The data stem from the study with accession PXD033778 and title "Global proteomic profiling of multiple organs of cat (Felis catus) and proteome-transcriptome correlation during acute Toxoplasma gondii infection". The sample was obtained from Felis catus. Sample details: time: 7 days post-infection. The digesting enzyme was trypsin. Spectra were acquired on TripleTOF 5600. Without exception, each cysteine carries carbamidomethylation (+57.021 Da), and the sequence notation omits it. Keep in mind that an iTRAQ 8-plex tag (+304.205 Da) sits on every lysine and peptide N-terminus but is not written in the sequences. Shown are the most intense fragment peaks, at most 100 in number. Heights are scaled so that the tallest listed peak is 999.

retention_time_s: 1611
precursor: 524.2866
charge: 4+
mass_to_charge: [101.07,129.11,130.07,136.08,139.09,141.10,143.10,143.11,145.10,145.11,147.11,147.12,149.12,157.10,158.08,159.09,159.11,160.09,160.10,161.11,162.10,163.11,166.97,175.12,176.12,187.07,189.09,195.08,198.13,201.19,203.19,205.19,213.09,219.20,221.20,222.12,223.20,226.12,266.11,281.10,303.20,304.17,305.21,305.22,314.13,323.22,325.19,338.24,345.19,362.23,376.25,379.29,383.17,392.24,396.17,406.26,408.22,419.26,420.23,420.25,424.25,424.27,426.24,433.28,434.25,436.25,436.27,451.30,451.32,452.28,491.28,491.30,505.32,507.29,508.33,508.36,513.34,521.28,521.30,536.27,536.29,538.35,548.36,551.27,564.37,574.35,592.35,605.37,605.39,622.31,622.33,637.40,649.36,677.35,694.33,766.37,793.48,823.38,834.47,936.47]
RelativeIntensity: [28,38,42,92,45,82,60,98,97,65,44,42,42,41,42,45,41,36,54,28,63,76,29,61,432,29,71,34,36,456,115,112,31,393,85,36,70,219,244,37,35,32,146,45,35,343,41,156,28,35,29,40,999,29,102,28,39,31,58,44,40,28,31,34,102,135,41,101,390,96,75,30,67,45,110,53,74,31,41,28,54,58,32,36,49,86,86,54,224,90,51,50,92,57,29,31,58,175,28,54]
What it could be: {"MADSGGLPQVTQPGK": "very likely, 90%"}
Modifications: only the fixed ones | Calculated monoisotopic mass: 2093.1400 Da | Precursor error: -10.8 ppm | Share of listed intensity explained: 15% | Organism: Felis catus | Precursor neutral mass: 2093.117 Da | Order taken from the database: S4-G5, P8-Q12
Fragment assignments: 303.20 y3++, 436.25 b1, 451.32 y1, 491.30 y2-NH3, 507.29 b2, 508.33 y2, 605.39 y3, 622.31 b3, 766.37 b5, 823.38 b6, 936.47 b7